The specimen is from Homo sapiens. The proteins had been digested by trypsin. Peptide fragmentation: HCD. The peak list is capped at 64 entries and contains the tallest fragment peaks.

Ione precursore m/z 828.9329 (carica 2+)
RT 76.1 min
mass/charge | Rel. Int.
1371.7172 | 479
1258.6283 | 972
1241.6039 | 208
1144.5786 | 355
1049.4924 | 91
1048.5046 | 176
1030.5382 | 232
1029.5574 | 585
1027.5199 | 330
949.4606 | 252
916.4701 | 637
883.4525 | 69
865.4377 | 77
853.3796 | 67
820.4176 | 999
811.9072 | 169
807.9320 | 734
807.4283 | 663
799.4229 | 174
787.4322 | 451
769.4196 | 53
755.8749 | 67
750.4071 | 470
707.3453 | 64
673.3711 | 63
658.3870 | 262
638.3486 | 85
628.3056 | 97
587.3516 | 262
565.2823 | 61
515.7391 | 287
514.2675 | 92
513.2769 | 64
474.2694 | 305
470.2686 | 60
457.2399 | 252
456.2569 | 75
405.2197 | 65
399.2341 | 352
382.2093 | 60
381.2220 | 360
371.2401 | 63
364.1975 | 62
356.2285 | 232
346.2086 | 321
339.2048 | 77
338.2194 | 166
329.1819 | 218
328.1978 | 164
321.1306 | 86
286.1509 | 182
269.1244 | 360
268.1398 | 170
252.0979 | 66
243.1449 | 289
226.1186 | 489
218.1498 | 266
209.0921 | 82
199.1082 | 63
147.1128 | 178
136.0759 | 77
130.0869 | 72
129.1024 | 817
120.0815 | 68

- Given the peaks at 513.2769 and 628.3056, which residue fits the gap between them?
  The separation is 115.0287, consistent with aspartate (D) at residue mass 115.0269.

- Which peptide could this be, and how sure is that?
  (+43.01)-NKLNDLEEALQQAK - 99%

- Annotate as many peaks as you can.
  y1-H2O: 129.1024
y1-NH3: 130.0869
y1: 147.1128
y2: 218.1498
b2-H2O: 268.1398
b2-NH3: 269.1244
b2: 286.1509
y3-H2O: 328.1978
y3-NH3: 329.1819
y3: 346.2086
int(KLN): 356.2285
a3: 371.2401
b3-H2O: 381.2220
b3-NH3: 382.2093
b3: 399.2341
y4-H2O: 456.2569
y4-NH3: 457.2399
y4: 474.2694
b4: 513.2769
y5: 587.3516
b5: 628.3056
y6: 658.3870
y13²⁺: 750.4071
b13²⁺: 755.8749
y7-H2O: 769.4196
y7: 787.4322
parent-NH3²⁺: 820.4176
y8: 916.4701
y9: 1029.5574
y10: 1144.5786
y11-NH3: 1241.6039
y11: 1258.6283
y12: 1371.7172

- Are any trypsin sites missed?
  The missed-cleavage count is 1, with no cut after K2.

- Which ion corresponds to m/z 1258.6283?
  m/z 1258.6283 = y11; the last 11 residues (NDLEEALQQAK), charge 1+.

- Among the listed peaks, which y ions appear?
  y1, y2, y3, y4, y5, y6, y7, y8, y9, y10, y11, y12 and y13.